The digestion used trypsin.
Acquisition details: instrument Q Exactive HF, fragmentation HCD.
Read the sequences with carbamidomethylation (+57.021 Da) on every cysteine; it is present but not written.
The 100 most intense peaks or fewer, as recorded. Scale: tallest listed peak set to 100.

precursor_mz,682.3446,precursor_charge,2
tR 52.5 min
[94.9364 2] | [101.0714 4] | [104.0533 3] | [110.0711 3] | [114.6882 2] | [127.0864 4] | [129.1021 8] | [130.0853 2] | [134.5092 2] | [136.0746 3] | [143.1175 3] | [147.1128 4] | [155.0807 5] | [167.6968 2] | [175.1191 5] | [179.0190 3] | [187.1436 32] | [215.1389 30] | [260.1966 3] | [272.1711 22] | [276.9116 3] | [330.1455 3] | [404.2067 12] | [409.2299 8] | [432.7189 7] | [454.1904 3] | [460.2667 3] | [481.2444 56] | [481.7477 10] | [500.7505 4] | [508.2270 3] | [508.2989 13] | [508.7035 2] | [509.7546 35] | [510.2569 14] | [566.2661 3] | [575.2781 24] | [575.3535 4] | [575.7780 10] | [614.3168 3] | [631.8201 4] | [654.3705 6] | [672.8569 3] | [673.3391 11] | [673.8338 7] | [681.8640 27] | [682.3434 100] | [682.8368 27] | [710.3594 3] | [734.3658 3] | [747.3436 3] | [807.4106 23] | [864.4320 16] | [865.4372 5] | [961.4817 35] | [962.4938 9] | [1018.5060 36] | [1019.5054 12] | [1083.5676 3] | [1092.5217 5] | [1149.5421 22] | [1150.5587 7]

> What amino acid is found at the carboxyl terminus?
Arginine, written R.

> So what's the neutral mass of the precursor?
That works out to 1362.675 Da: (m/z − 1.00728) × 2.

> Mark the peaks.
y_1 (175.1191) | y_2 (272.1711) | y_3 (409.2299) | y_4 (508.2989) | y_6 (710.3594) | y_7 (807.4106) | y_7++ (404.2067) | y_8 (864.4320) | y_8++ (432.7189) | y_9 (961.4817) | y_9++ (481.2444) | y_10 (1018.5060) | y_10++ (509.7546) | y_11 (1149.5421) | y_11++ (575.2781) | y_12++ (631.8201) | b_2 (215.1389) | b_11 (1092.5217) | y_10-H2O++ (500.7505) | y_11-H2O++ (566.2661) | a_2 (187.1436) | precursor-H2O++ (673.3391) | precursor++ (682.3434) | internal GP-CO (127.0864) | internal GP (155.0807) | internal PGPSD (454.1904) | imm(M) (104.0533) | imm(H) (110.0711) | y_9++ isotope (481.7477) | y_10++ isotope (510.2569) | y_11++ isotope (575.7780) | y_8 isotope (865.4372) | y_10 isotope (1019.5054)

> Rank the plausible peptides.
TLMGPGPSDVHPR
Confidence in the match: secure

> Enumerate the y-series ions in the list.
y1, y2, y3, y4, y6, y7, y8, y9, y10, y11 and y12.

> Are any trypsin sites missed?
Zero.